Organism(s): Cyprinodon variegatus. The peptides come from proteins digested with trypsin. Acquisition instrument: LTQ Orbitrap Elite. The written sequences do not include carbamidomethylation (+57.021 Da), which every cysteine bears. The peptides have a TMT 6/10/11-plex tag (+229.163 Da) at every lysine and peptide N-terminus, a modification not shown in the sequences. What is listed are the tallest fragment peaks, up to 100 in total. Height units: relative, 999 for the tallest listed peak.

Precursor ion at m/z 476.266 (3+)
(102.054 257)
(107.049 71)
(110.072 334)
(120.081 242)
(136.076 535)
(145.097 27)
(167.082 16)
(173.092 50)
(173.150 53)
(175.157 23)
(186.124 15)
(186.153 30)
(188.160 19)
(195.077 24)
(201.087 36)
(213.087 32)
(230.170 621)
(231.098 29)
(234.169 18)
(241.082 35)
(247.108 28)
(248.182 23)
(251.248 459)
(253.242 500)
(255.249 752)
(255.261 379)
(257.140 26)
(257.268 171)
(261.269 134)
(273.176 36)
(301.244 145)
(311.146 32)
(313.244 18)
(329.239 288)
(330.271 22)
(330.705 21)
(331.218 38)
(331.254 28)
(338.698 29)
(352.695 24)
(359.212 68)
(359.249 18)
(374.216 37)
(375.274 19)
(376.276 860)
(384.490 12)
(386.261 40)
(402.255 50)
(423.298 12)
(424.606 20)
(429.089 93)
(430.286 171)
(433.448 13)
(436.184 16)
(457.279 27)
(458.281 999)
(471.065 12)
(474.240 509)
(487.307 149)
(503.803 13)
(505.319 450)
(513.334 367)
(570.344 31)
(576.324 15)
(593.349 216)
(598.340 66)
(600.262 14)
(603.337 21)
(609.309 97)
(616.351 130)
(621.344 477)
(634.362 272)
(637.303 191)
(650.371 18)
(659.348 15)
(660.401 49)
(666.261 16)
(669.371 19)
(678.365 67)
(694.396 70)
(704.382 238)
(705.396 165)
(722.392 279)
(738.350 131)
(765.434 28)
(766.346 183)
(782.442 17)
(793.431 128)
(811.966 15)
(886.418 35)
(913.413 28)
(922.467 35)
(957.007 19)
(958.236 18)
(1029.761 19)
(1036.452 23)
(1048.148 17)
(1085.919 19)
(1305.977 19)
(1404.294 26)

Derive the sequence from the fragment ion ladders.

The precursor at m/z 476.266, charge 3+, has a neutral mass of 1425.776 Da.

y series read C-terminus first; origin at water plus a proton (19.018):
y1 376.276: +357.258 = K(+229.16)
y2 505.319: +129.043 = E
y3 634.362: +129.043 = E
y4 705.396: +71.034 = A
MH+ minus the last y ion: 721.39 = residues not identified by this step

b-ion series, N-terminus onward, starting at 1.007 (a proton):
b1 329.239: +328.232 = V with the terminal +229.16
b2 458.281: +129.042 = E
b3 621.344: +163.063 = Y
b4 722.392: +101.048 = T
b5 793.431: +71.039 = A
b6 922.467: +129.036 = E
Step from the final b ion to the whole peptide (MH+ - H2O): 486.31 = possibly E + K(+229.16) (order not shown)

The matched sequence, VEYTAEEK, has a theoretical mass of 1425.776 Da.

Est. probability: 0.99
Ion assignments: 102.054 (imm. E), 136.076 (imm. Y), 145.097 (internal TA-CO), 173.092 (internal TA), 201.087 (internal AE), 230.170 (intact tag), 301.244 (a1), 329.239 (b1), 359.249 (y1-NH3), 376.276 (y1), 430.286 (a2), 458.281 (b2), 487.307 (y2-H2O), 505.319 (y2), 593.349 (a3), 603.337 (b3-H2O), 616.351 (y3-H2O), 621.344 (b3), 634.362 (y3), 694.396 (a4), 704.382 (b4-H2O), 705.396 (y4), 722.392 (b4), 765.434 (a5), 793.431 (b5), 922.467 (b6)